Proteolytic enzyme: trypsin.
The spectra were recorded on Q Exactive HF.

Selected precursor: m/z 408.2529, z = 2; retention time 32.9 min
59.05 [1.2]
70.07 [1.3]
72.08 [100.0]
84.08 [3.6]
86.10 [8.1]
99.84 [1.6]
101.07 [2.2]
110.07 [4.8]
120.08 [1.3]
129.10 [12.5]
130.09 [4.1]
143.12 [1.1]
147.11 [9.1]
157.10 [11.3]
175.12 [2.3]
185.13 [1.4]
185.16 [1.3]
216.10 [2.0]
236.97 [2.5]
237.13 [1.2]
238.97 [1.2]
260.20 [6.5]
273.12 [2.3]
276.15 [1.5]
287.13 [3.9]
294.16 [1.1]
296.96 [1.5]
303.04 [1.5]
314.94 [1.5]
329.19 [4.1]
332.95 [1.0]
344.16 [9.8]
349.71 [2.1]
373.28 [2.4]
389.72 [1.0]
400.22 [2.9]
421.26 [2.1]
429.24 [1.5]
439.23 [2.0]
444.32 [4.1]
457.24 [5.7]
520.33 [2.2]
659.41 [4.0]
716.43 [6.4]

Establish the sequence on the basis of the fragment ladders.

Taking the precursor at m/z 408.2529 with its charge of 2+, we get a neutral mass of 814.491 Da.

y series, reading in from the C-terminus, initial value water plus a proton (19.018):
y1 147.11: +128.09 = K
y2 260.20: +113.09 = L/I
y3 373.28: +113.08 = L/I
y4 444.32: +71.04 = A
y6 659.41: +215.09 = a gap (could be N + T, or Q + S, in either order)
y7 716.43: +57.02 = G
From: last y ion; to: whole peptide (MH+); difference: 99.07 = V

Combined: VG[215.09 Da]ALLK. These steps give only the mass of each gap. Each L may be isoleucine.

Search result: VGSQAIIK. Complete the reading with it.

215.09 = SQ (calculated 215.091)
The whole peptide comes to 814.491 Da, against 814.491 measured.

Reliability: near certain, 99%
Assigned peaks: 72.08: immonium V, 129.10: a2+, 157.10: b2+, 344.16: internal GSQA, 147.11: y1+, 86.10: immonium L/I, 260.20: y2+, 716.43: y7+, 444.32: y4+, 130.09: y1-NH3+, 659.41: y6+, 287.13: internal SQA, 84.08: immonium K-NH3, 400.22: internal SQAI, 373.28: y3+, 273.12: internal GSQ, 101.07: immonium Q, 349.71: y7-H2O++, 216.10: internal SQ, 185.13: internal AI